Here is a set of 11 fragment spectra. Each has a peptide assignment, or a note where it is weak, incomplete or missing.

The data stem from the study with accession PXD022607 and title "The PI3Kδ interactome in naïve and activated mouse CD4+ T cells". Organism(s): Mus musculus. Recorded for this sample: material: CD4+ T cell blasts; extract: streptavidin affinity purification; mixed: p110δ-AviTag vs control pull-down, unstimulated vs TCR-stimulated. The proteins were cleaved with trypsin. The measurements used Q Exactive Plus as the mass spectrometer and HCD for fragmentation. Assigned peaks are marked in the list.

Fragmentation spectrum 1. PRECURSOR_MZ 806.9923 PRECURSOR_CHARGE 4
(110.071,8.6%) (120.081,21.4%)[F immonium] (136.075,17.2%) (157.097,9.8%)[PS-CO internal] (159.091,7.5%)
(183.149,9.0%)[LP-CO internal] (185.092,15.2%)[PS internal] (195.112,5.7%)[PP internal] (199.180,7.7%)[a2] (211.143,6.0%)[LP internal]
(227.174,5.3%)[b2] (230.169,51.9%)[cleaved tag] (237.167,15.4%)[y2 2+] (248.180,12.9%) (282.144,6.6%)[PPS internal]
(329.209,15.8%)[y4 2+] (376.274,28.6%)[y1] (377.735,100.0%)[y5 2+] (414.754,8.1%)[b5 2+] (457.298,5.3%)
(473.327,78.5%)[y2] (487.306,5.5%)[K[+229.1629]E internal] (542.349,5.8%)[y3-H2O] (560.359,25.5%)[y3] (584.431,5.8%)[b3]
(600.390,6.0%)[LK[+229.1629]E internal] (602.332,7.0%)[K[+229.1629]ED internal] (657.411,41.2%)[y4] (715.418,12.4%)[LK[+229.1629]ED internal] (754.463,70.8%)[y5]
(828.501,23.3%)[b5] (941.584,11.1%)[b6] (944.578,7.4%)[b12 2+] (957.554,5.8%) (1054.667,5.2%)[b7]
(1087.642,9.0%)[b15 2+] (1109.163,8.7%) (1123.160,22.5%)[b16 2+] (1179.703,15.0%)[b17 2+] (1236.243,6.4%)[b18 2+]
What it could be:
- ILK[+229.1629]EDILSFLEK[+229.1629]QTGAILPPSPK[+229.1629] 99%
Calculated monoisotopic mass: 3223.9404 Da | From protein: Lipoamide acyltransferase component of branched-chain alpha-keto acid dehydrogenase complex, mitochondrial (Dbt, P53395) | Residues whose order the peaks leave open: E4-D5, S8-K12, Q13-G15

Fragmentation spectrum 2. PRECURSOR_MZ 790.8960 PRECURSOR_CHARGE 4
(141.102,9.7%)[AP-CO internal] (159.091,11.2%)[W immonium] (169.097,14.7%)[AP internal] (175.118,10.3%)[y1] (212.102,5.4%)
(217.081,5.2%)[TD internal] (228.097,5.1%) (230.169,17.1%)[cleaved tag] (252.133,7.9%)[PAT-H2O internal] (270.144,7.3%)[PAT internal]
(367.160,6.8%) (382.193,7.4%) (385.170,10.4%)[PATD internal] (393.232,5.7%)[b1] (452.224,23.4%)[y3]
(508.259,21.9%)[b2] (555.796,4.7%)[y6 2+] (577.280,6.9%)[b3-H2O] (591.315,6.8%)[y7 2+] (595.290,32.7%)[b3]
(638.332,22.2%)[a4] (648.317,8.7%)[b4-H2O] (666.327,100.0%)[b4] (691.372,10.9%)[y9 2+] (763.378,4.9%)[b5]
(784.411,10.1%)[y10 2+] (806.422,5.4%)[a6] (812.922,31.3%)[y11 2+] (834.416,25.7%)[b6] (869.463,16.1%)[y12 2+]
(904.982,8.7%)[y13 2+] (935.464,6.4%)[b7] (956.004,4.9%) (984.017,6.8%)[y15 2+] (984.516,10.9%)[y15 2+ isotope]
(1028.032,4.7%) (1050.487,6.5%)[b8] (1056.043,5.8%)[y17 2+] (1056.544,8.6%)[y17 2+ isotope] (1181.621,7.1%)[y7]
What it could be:
- [+229.1629]-YDSAPATDGSGTALGWTVAWK[+229.1629]N[+0.9840]NYR 98%
Calculated monoisotopic mass: 3159.5667 Da | From protein: Streptavidin (P22629) | Residues whose order the peaks leave open: G9-S10, G11-T12, T17-V18, W20-N22, N23-Y24

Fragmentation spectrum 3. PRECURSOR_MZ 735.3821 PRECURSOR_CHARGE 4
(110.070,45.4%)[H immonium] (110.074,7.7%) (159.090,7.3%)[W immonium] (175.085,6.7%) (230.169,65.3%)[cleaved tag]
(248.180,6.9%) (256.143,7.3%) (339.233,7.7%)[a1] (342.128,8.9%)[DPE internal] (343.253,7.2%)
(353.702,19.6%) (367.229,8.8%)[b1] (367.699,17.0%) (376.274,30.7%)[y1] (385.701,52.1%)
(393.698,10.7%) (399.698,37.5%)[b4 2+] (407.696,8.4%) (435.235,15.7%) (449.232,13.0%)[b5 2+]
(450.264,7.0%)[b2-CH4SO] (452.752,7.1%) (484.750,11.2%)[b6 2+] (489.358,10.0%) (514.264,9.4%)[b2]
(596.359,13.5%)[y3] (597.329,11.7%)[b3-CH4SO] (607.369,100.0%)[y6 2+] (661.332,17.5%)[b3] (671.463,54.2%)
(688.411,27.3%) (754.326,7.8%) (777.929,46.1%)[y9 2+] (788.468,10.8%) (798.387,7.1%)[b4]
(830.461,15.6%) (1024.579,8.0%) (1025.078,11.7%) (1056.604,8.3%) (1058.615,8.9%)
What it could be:
- [+229.1629]-HM[+15.9949]FHVAW[+15.9949]VDPEDPYK[+229.1629]GYK[+229.1629] 70%

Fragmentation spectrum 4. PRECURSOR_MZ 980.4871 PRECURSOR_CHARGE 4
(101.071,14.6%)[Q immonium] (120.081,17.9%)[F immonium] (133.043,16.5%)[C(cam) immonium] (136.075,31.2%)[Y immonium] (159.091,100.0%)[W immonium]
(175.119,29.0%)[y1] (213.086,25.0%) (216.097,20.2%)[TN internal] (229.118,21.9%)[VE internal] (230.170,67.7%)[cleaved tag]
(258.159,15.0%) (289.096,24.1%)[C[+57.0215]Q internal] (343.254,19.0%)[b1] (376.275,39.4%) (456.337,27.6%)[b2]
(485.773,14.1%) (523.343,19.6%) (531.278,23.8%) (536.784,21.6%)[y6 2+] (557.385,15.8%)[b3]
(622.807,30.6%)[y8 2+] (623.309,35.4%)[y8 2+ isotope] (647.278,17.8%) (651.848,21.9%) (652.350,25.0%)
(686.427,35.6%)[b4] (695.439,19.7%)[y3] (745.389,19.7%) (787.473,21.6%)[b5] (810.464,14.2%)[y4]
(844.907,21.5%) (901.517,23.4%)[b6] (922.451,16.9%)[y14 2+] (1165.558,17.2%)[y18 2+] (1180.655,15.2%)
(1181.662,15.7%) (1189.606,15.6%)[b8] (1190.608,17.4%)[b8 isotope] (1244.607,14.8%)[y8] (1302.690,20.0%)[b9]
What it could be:
- [+229.1629]-LITETNC[+57.0215]QLWVVEEQ[+0.9840]GVSQIDGDFDDYK[+229.1629]R with an M+2 precursor 40%
- [+229.1629]-LITETNC[+57.0215]QLWVVEEQGVSQIDGDFDDYK[+229.1629]R with an M+3 precursor 35%
- [+229.1629]-LITETNC[+57.0215]QLWVVEEQGVSQ[+0.9840]IDGDFDDYK[+229.1629]R with an M+2 precursor 15%
Either deamidation, or the instrument picked a heavier isotope.
From protein: ATP-binding cassette sub-family F member 1 (Abcf1, Q6P542)

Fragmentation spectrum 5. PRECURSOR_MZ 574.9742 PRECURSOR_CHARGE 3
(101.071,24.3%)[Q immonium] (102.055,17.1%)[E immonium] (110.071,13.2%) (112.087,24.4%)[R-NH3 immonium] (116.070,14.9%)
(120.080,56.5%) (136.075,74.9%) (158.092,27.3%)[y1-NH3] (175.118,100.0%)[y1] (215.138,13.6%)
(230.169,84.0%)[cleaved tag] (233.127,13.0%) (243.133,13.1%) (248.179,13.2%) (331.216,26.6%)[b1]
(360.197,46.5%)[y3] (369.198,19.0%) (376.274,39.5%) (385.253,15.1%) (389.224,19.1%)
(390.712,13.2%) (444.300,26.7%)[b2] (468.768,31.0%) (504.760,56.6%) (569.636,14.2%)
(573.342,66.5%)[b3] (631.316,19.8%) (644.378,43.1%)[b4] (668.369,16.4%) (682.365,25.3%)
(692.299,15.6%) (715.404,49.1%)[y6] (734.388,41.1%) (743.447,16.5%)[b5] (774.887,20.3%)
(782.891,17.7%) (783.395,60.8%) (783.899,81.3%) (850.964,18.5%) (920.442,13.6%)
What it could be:
- [+229.1629]-TLEAVQDLLEQGR plus a sodium ion in place of a proton (+21.982 Da), site not determined 90%
From protein: Fatty acid synthase (Fasn, P19096)

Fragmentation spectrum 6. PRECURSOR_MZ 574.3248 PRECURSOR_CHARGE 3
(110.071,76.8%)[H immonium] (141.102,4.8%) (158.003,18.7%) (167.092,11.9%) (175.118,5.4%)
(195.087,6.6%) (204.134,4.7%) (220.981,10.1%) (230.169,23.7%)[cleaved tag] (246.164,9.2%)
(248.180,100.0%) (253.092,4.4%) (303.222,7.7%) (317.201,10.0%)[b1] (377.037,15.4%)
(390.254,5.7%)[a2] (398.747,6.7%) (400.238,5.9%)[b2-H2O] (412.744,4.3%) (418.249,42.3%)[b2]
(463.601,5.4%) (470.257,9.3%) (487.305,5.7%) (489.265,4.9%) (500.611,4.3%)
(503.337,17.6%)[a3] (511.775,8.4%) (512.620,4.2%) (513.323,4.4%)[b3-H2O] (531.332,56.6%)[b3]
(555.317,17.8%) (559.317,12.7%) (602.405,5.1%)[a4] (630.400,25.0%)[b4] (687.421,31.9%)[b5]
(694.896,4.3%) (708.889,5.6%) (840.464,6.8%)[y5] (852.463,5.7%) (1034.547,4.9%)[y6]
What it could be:
- [+229.1629]-STLVGH[+57.0215]DTFTK[+229.1629] 70%

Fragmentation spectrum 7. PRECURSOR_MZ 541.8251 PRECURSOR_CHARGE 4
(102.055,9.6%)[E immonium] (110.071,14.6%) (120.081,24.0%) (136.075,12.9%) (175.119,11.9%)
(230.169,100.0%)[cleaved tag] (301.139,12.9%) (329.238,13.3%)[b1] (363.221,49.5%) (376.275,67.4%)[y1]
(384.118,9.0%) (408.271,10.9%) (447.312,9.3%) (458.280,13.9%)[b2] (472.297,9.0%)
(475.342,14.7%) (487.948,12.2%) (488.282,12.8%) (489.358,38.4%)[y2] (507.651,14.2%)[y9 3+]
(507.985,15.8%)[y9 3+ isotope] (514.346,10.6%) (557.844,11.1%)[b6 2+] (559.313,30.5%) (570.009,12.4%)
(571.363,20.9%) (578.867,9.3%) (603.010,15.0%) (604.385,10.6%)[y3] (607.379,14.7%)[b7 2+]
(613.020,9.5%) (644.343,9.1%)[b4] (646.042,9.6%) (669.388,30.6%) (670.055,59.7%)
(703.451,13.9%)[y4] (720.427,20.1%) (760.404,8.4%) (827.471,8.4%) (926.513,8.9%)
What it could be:
- [+229.1629]-VEGEIK[+229.1629]VPEVDIK[+229.1629] with a sodium ion in place of a proton (+21.982 Da) (unlocalised) 90%
From protein: AHNAK nucleoprotein (Ahnak, E9Q616)

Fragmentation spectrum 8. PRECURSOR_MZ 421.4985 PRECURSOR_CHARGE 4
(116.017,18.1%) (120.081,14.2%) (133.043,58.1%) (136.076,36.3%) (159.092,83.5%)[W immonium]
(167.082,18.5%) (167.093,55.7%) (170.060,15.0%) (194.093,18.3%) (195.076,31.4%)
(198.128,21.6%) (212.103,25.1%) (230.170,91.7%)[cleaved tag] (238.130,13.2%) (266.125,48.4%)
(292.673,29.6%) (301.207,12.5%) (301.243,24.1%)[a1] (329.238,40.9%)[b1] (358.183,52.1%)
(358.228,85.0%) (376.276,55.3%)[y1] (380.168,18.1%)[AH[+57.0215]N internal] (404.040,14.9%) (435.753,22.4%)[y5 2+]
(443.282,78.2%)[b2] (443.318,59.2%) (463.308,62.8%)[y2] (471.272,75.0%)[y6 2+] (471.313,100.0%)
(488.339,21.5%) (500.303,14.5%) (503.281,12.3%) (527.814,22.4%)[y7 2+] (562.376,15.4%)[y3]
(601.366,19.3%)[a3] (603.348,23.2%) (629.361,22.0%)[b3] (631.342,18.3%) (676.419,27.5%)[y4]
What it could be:
- [+229.1629]-VNWLAH[+57.0215]NVSK[+229.1629] 90%
Calculated monoisotopic mass: 1681.9670 Da | Residues whose order the peaks leave open: none

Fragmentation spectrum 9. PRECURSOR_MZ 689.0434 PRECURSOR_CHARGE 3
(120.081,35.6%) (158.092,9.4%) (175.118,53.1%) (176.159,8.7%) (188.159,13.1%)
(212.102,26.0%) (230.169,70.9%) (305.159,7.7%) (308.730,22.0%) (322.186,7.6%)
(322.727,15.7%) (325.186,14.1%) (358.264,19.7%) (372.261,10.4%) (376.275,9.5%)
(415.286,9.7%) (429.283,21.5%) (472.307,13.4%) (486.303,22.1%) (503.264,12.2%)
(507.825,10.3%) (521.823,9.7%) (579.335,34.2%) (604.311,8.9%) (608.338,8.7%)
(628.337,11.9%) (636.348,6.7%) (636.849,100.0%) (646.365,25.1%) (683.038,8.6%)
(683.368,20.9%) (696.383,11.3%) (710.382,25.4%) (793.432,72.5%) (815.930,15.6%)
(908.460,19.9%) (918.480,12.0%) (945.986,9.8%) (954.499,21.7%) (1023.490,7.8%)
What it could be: not identified

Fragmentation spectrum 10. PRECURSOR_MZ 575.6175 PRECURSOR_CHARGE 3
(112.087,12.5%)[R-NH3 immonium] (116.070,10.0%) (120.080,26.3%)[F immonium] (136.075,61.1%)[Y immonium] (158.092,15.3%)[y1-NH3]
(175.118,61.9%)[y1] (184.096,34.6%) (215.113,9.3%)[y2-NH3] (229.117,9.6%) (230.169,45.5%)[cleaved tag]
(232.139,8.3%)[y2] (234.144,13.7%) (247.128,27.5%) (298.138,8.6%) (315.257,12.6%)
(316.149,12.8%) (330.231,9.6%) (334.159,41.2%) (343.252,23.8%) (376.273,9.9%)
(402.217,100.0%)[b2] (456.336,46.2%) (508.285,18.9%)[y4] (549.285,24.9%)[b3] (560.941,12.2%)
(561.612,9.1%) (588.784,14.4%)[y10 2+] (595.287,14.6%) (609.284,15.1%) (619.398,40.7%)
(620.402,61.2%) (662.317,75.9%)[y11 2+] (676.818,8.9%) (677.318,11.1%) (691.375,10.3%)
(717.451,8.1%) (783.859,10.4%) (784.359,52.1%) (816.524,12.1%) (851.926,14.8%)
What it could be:
- [+229.1629]-GDFPGTYVEYIGR, carrying a sodium ion in place of a proton (+21.982 Da) at an undetermined site 40%

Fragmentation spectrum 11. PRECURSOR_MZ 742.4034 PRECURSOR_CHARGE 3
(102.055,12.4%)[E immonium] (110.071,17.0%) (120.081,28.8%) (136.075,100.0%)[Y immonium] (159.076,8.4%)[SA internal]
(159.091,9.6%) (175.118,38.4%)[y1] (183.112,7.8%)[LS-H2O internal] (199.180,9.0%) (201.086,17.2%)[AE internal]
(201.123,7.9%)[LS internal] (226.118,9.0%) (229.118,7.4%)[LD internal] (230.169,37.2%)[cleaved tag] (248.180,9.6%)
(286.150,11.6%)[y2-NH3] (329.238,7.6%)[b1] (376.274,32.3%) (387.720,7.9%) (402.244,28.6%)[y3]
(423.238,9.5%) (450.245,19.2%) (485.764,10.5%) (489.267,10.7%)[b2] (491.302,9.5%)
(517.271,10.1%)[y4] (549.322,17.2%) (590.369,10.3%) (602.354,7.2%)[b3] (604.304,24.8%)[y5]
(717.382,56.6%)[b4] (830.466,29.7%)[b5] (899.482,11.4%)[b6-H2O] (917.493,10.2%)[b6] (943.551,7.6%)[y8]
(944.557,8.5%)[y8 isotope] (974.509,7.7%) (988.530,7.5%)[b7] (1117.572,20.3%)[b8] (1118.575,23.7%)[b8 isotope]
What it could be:
- [+229.1629]-VC[+57.0215]LDLSAEYLILSDVQR with an M+2 precursor 99%
Calculated monoisotopic mass: 2222.1820 Da | From protein: Enhancer of mRNA-decapping protein 4 (Edc4, Q3UJB9) | Residues whose order the peaks leave open: V15-Q16